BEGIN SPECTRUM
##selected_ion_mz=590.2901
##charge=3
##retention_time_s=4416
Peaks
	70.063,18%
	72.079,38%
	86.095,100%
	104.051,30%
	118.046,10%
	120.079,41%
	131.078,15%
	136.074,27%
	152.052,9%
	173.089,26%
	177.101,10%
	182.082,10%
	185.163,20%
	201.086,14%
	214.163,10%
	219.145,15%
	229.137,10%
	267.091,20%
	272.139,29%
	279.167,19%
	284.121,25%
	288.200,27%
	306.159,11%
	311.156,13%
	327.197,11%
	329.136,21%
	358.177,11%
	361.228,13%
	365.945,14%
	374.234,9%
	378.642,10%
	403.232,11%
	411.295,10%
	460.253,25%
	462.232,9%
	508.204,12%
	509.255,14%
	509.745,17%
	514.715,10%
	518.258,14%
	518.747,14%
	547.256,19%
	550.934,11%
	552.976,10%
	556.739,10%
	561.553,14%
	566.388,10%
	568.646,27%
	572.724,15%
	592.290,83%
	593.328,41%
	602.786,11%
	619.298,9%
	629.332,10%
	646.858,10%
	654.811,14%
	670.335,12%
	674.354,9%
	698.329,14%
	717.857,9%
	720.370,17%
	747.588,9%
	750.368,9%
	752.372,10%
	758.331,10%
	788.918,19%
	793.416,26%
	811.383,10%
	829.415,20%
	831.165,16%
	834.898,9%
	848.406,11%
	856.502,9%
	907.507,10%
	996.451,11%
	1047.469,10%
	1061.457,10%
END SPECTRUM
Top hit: AEAPLSEMFGYIGDLR (90%)
Modifications: none
Elemental formula: C79H121N19O25S
Theoretical neutral mass: 1767.8502 Da
Error: -1.0 ppm
Bond coverage: 6 of 15
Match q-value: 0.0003
Protein match: Elongation factor G (fusA, G4T3R0)
Location: 641-656
Measured neutral mass: 1767.848 Da
Marked peaks:
86.095	immonium L/I
120.079	immonium F
104.051	immonium M
288.200	y2
136.074	immonium Y
173.089	a2
793.416	y7
460.253	y4
70.063	immonium P
201.086	b2
698.329	b7
670.335	a7
403.232	y3
462.232	y8-NH3++

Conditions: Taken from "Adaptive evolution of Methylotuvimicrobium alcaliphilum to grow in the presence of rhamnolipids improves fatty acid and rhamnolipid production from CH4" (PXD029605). The sample analysed here came from Methylotuvimicrobium alcaliphilum 20Z. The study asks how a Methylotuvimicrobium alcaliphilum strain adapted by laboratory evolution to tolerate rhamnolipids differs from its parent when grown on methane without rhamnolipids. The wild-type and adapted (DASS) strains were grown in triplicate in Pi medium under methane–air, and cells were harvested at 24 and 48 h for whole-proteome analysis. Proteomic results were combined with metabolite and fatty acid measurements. Conditions of this sample: material: cells; medium: Pi medium with methane. Enzymatic digestion was performed using trypsin. Spectrometer: 6550 iFunnel Q-TOF LC/MS.